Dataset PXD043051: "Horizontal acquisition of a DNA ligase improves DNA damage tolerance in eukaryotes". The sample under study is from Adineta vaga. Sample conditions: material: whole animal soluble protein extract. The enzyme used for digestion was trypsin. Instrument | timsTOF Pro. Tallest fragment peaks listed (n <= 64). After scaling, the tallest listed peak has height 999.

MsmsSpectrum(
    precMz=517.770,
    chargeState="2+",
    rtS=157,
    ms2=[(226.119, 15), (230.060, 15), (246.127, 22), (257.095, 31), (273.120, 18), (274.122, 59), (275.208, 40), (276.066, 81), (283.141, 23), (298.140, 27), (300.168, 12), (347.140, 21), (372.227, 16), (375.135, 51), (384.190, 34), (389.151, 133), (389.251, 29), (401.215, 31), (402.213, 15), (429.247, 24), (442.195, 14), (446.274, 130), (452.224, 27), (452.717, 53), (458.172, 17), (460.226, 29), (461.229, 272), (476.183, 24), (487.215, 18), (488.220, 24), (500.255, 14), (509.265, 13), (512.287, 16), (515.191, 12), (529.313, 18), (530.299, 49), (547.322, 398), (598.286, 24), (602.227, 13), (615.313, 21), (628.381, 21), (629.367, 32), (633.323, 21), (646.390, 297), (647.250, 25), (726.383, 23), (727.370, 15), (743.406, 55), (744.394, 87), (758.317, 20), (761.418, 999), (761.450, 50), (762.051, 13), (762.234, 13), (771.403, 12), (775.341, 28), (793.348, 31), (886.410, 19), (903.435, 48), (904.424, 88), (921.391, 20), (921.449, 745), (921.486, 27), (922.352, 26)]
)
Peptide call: IC(+57.02)DVTGNKK (prob. 99%)
Theoretical neutral mass: 1033.5226 Da
Share of listed intensity explained: 85%
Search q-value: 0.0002
Assigned peaks: a2 at 246.127; TGN internal at 273.120; b2 at 274.122; y2 at 275.208; C(+57.02)D internal at 276.066; GNK internal at 300.168; y3-17 at 372.227; C(+57.02)DV internal at 375.135; b3 at 389.151; y3 at 389.251; TGNK internal at 401.215; y4-17 at 429.247; y4 at 446.274; y8-18^2+ at 452.224; y8-17^2+ at 452.717; a4 at 460.226; y8^2+ at 461.229; C(+57.02)DVT internal at 476.183; b4 at 488.220; y5-18 at 529.313; y5-17 at 530.299; y5 at 547.322; y6-18 at 628.381; y6-17 at 629.367; y6 at 646.390; y7-18 at 743.406; y7-17 at 744.394; y7 at 761.418; y8-18 at 903.435; y8-17 at 904.424; y8 at 921.449